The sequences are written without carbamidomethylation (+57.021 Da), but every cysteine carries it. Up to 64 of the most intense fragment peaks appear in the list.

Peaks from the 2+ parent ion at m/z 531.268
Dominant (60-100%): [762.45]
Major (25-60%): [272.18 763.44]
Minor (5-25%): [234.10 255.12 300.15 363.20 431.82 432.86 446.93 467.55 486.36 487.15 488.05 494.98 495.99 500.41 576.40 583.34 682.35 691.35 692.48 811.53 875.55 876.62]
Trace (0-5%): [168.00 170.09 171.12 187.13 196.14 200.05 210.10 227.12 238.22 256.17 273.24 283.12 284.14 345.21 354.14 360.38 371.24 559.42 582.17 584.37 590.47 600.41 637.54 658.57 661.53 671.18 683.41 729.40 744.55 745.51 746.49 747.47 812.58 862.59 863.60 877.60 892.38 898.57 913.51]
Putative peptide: WLADNVESK
Chance of being right: 99%
Could also be: none
Modifications: none
Molecular formula: C47H72N12O16
Monoisotopic mass: 1060.5189 Da
Explained intensity: 60%
Cleavages seen: 7 of 8
Residues whose order the peaks leave open: S8-K9
Peak labels:
  762.45 y7
  763.44 y7 iso1
  272.18 a2
  691.35 y6
  300.15 b2
  486.36 b4
  875.55 y8
  682.35 b6-NH3
  811.53 b7-NH3
  234.10 y2
  583.34 b5-NH3
  576.40 y5
  692.48 y6 iso1
  363.20 y3
  876.62 y8 iso1
  345.21 y3-H2O
  371.24 b3
  600.41 b5
  683.41 b6-NH3 iso1
  812.58 b7-NH3 iso1

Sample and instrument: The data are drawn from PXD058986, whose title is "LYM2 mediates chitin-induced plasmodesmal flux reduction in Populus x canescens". The sample derives from Populus tremula x Populus alba. Sample details: strain: INRA 717-1B4; material: leaf; extract: chitin bead affinity pull-down, SDS-PAGE gel slice in-gel tryptic digest. Cleavage enzyme: trypsin. Source instrument: LTQ Orbitrap Velos. Fragment masses are of low resolution, good to about 0.5 m/z.